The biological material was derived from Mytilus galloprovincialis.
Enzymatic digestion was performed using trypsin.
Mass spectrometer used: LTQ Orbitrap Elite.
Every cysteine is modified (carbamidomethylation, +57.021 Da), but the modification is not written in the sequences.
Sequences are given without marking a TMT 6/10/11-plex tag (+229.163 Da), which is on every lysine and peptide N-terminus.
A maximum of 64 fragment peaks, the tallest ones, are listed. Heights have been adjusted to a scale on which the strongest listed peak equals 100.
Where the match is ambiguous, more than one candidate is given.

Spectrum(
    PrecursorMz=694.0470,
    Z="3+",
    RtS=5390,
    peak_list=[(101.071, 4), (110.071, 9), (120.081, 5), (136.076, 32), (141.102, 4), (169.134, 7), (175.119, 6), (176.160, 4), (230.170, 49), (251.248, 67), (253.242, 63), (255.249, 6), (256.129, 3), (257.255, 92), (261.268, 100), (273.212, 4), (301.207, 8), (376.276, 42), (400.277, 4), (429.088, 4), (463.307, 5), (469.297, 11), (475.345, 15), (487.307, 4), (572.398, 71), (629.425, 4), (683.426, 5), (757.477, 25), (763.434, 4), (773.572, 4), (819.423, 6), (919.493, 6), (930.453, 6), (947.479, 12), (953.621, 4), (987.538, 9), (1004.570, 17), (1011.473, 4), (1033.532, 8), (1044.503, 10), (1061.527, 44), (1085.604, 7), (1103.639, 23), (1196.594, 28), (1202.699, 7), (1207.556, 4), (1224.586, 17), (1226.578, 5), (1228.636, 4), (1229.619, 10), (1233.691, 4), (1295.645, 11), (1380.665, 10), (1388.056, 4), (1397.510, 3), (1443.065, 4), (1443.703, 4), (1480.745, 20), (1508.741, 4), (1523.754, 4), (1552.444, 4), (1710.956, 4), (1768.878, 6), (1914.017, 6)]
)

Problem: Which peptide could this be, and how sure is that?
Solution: MRETAENYVGQPVK, probability 0.99

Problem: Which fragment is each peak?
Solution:
mz,ion
101.07,Imm-Q
136.08,Imm-Y
230.17,tag ion
376.28,y1
475.35,y2
572.40,y3
683.43,y4-NH3
757.48,y5
919.49,a6
930.45,b6-NH3
947.48,b6
1033.53,a7
1044.50,b7-NH3
1061.53,b7
1196.59,a8
1207.56,b8-NH3
1224.59,b8
1380.67,b10
1480.75,a11
1508.74,b11

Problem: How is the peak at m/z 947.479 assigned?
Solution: m/z: 947.479 | Ion: b6 | Description: the first 6 residues (MRETAE), charge 1+

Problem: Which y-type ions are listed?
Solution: y1, y2, y3 and y5.

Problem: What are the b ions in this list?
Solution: b6, b7, b8, b10 and b11.